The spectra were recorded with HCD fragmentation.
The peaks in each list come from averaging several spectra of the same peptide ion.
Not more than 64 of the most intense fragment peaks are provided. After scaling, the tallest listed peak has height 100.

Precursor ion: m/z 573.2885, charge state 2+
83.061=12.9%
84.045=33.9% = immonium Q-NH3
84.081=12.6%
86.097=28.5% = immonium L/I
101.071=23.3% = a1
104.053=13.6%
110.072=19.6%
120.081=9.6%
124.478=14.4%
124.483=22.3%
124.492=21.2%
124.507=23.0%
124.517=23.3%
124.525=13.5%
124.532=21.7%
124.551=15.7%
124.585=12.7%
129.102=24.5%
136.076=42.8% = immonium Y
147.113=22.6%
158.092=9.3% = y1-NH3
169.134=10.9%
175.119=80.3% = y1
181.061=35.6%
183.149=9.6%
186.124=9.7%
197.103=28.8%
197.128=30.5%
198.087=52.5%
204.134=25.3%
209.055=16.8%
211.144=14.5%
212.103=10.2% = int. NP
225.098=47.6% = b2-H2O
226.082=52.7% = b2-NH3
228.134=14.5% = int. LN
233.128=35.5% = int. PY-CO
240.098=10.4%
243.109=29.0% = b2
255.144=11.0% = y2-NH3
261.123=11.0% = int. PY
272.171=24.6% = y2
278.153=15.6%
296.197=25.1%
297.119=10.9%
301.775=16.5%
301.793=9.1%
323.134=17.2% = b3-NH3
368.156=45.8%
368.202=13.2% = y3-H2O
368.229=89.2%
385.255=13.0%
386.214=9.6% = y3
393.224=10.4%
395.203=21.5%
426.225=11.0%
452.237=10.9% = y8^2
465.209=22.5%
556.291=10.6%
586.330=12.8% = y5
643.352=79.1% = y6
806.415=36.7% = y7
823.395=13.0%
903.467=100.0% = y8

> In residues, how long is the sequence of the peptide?
10 amino acid residues.

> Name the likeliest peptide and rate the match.
QNPYGSLNPR - 0.99